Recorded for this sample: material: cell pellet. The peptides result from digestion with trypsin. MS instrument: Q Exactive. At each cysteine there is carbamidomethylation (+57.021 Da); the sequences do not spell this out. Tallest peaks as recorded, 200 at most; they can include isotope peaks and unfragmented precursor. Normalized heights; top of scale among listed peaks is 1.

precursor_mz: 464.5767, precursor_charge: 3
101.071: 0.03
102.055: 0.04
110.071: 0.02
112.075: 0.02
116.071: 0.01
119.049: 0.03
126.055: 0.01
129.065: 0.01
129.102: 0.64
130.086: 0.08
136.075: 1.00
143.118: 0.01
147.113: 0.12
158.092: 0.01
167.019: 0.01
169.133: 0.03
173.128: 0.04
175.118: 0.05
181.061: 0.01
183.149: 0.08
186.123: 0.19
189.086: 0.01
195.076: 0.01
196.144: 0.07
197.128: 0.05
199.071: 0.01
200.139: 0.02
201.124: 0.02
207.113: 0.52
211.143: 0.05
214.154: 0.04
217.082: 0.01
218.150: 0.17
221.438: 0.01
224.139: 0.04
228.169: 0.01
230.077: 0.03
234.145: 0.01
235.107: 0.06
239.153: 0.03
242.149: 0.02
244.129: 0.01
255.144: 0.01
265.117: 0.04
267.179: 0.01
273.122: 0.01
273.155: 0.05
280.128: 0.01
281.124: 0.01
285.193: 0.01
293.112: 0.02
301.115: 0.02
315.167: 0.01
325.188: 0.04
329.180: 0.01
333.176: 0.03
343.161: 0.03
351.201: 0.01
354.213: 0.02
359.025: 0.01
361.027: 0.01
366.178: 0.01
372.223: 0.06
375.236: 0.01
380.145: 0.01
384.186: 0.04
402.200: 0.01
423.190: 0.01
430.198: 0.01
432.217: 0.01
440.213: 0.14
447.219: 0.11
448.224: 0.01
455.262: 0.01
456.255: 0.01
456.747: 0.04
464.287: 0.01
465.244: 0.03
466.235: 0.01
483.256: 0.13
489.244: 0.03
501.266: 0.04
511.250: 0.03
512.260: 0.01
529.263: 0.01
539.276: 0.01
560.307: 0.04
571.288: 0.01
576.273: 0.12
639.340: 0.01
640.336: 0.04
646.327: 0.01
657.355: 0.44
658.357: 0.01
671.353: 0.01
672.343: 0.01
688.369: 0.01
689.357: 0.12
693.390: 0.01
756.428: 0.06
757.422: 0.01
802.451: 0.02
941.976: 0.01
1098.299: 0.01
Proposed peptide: AYESGKVPLNDAK 0.99
Modified residues: none; Elemental formula: C61H98N16O21; Precursor error: -0.7 ppm; Intensity explained: 76%; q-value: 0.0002; Observed mass: 1390.708 Da
Marked peaks: 147.113 [y1+]; 218.150 [y2+]; 333.176 [y3+]; 447.219 [y4+]; 560.307 [y5+]; 657.355 [y6+]; 329.180 [y6++]; 756.428 [y7+]; 235.107 [b2+]; 129.102 [y1-H2O+]; 130.086 [y1-NH3+]; 200.139 [y2-H2O+]; 201.124 [y2-NH3+]; 315.167 [y3-H2O+]; 639.340 [y6-H2O+]; 207.113 [a2+]; 169.133 [internal VP-CO]; 183.149 [internal PL-CO]; 186.123 [internal GK]; 189.086 [internal ES-CO]; 197.128 [internal VP]; 199.071 [internal ES-H2O]; 211.143 [internal PL]; 217.082 [internal ES]; 228.169 [internal KV]; 230.077 [internal ND]; 255.144 [internal SGK-H2O]; 265.117 [internal YE-CO]; 273.155 [internal SGK]; 285.193 [internal GKV]; 293.112 [internal YE]; 301.115 [internal NDA]; 325.188 [internal PLN]; 343.161 [internal LND]; 372.223 [internal SGKV]; 380.145 [internal YES]; 402.200 [internal ESGK]; 440.213 [internal PLND]; 511.250 [internal PLNDA]; 102.055 [imm(E)]; 136.075 [imm(Y)]; 448.224 [y4+ isotope]; 658.357 [y6+ isotope]